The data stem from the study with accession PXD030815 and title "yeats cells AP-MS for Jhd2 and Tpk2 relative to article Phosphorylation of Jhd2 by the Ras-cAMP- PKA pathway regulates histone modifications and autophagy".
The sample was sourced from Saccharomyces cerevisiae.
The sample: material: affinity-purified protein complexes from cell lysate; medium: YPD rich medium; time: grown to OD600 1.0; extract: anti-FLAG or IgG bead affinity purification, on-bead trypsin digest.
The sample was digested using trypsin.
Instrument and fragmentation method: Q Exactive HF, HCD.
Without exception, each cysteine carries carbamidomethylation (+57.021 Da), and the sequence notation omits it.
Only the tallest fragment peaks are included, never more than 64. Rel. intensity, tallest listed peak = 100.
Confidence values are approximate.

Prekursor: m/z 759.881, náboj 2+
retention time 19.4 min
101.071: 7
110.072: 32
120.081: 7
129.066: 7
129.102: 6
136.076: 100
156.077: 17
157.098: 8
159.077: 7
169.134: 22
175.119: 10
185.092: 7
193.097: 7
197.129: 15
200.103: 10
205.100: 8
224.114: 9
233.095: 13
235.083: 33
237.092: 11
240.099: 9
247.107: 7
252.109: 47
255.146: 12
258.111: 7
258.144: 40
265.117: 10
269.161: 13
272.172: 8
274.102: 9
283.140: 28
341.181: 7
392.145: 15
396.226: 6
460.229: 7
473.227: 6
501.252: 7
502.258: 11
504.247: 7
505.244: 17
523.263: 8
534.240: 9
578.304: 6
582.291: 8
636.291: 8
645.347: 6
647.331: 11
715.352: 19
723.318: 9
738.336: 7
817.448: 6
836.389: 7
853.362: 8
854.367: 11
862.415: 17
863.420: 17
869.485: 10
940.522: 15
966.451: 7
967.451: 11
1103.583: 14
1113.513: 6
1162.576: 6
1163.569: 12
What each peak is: 175.119 y1 +R; 272.172 y2 +P; 869.485 y7; 940.522 y8 +A; 1103.583 y9 +Y; 159.077 b2 +SA; 274.102 b3 +D; 255.146 y2-NH3; 258.111 int. ADA; 101.071 imm(Q); 136.076 imm(Y)
Assignment: SADAAYAQVEIQPR
How sure: probable, 90%
PTMs: none; Protein: Fatty acid synthase subunit alpha (FAS2, P19097); Protein positions: 972-985; Protein's organism: Saccharomyces cerevisiae; Cleavage: one end was not made by the enzyme